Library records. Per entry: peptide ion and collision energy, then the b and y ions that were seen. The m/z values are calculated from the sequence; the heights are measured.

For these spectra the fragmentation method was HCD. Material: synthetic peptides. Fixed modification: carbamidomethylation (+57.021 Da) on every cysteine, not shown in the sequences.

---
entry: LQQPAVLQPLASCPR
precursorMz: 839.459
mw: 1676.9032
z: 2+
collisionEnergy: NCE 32
MZ: [175.12,242.15,272.17,370.21,432.20,519.23,590.27,637.37,654.86,800.41,928.47,1041.55,1140.62,1211.66,1308.71,1436.77]
ab: [4.0,51.0,9.0,13.0,4.0,6.0,8.0,5.0,6.0,65.0,30.0,45.0,14.0,7.0,100.0,9.0]
assignment: ["y1","b2","y2","b3","y3","y4","y5","b6","y12 2+","y7","y8","y9","y10","y11","y12","y13"]

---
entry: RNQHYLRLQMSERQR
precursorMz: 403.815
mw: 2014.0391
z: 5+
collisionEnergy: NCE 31
MZ: [175.12,230.14,268.64,271.15,303.18,323.51,338.18,350.17,399.21,401.88,403.70,403.89,406.71,439.58,467.73,493.93,524.27,536.27,539.62]
ab: [15.0,6.0,7.0,13.0,20.0,2.0,4.0,4.0,31.0,3.0,9.0,4.0,2.0,37.0,10.0,100.0,9.0,9.0,16.0]
assignment: ["y1","y3 2+","b4 2+","b2","y2","b7 3+","y5 2+","b5 2+","b3","y9 3+","y6 2+","b9 3+","b6 2+","y10 3+","y7 2+","y11 3+","y8 2+","b4","y12 3+"]

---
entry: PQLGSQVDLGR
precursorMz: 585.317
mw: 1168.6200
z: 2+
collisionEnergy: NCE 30
MZ: [175.12,226.12,232.14,339.20,345.22,396.22,460.25,472.76,483.26,536.79,559.32,611.31,687.38,774.41,825.41,831.43,944.52,1072.57]
ab: [6.0,82.0,5.0,18.0,21.0,4.0,10.0,2.0,2.0,7.0,11.0,2.0,9.0,14.0,6.0,69.0,100.0,14.0]
assignment: ["y1","b2","y2","b3","y3","b4","y4","y9 2+","b5","y10 2+","y5","b6","y6","y7","b8","y8","y9","y10"]

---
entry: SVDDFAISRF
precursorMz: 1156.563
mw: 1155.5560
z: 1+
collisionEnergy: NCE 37
MZ: [187.11,302.13,322.19,409.22,417.16,522.30,564.23,593.34,635.27,740.41,748.35,855.44,991.48]
ab: [58.0,23.0,17.0,17.0,59.0,7.0,20.0,88.0,18.0,100.0,3.0,42.0,10.0]
assignment: ["b2","b3","y2","y3","b4","y4","b5","y5","b6","y6","b7","y7","b9"]

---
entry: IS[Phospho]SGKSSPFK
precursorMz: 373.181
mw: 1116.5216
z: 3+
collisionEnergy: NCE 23
MZ: [147.11,196.12,239.64,277.12,281.09,283.15,294.18,320.64,347.20,364.15,375.71,391.23,412.68,419.23,425.14,478.27,502.73,565.30,693.39,750.41]
ab: [47.0,8.0,3.0,10.0,10.0,4.0,14.0,3.0,9.0,8.0,23.0,51.0,4.0,60.0,3.0,21.0,100.0,60.0,10.0,4.0]
assignment: ["y1","y3 2+","y4 2+","b5 2+","b2","y5 2+","y2","b6 2+","y6 2+","b7 2+","y7 2+","y3","b8 2+","y8 2+","b4","y4","y9 2+","y5","y6","y7"]

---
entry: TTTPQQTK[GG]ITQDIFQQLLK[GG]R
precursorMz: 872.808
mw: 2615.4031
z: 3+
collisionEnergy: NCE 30
MZ: [175.12,203.10,417.26,523.81,529.26,530.34,557.30,643.42,657.32,729.37,758.37,771.48,899.54,930.03,980.55,1044.58,1046.61,1113.59,1157.14,1159.69,1207.66,1274.72,1402.78,1503.83]
ab: [27.0,18.0,25.0,9.0,5.0,38.0,5.0,41.0,7.0,9.0,7.0,52.0,66.0,8.0,14.0,10.0,100.0,9.0,92.0,19.0,11.0,23.0,12.0,15.0]
assignment: ["y1","b2","y2","y7 2+","b5","y3","b9 2+","y4","b6","b12 2+","b7","y5","y6","y13 2+","y14 2+","y15 2+","y7","b9","y17 2+","y8","y18 2+","y9","y10","y11"]

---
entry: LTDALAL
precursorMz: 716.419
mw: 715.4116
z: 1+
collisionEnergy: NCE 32
MZ: [203.14,215.14,316.22,330.17,401.20,514.29,585.32]
ab: [8.0,16.0,4.0,57.0,100.0,17.0,10.0]
assignment: ["y2","b2","y3","b3","b4","b5","b6"]